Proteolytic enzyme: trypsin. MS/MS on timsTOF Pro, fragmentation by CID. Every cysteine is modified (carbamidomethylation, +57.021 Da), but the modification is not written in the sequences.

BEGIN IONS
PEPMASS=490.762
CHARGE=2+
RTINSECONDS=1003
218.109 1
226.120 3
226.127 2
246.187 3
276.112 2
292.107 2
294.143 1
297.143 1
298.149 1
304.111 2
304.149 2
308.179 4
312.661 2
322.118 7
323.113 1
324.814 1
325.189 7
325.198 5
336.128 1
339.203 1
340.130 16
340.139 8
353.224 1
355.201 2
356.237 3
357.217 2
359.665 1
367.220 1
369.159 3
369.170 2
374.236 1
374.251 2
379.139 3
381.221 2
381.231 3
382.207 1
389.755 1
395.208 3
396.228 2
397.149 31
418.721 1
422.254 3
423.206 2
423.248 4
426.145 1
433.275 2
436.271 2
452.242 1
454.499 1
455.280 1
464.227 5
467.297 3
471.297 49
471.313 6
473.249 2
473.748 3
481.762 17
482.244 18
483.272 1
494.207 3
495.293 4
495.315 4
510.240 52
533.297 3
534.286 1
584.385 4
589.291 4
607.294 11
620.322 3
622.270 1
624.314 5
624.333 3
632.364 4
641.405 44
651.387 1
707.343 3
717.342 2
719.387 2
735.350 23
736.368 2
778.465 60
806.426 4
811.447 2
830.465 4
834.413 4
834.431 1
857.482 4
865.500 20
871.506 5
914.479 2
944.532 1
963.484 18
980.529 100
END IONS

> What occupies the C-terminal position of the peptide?
K, lysine.

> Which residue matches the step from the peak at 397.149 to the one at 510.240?
Peak-to-peak difference 113.091; matches leucine or isoleucine (L/I), residue mass 113.084.

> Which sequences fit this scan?
DSHGIPQVK
Probability correct: 0.99
Could also be: nothing close

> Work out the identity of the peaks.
[(226.120, "int. PQ"), (246.187, "y2"), (304.149, "b6(2+)"), (322.118, "b3-18"), (325.189, "int. PQV"), (340.130, "b3"), (357.217, "y3-17"), (359.665, "b7-17(2+)"), (369.159, "a4"), (374.236, "y3"), (379.139, "b4-18"), (381.221, "y7-17(2+)"), (395.208, "int. SHGI"), (396.228, "int. GIPQ"), (397.149, "b4"), (471.297, "y4"), (481.762, "p-18(2+)"), (482.244, "p-17(2+)"), (510.240, "b5"), (584.385, "y5"), (607.294, "b6"), (641.405, "y6"), (717.342, "b7-18"), (735.350, "b7"), (778.465, "y7"), (806.426, "a8"), (834.413, "b8"), (865.500, "y8"), (980.529, "p")]

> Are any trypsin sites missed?
No missed cleavages.

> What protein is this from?
Small ribosomal subunit protein uS15z (RPS13A, P59223), residues 56 to 64 (not unique: other genes encoding it, 2).

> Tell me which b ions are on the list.
b3, b4, b5, b6, b7 and b8.

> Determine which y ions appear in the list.
y2, y3, y4, y5, y6, y7 and y8.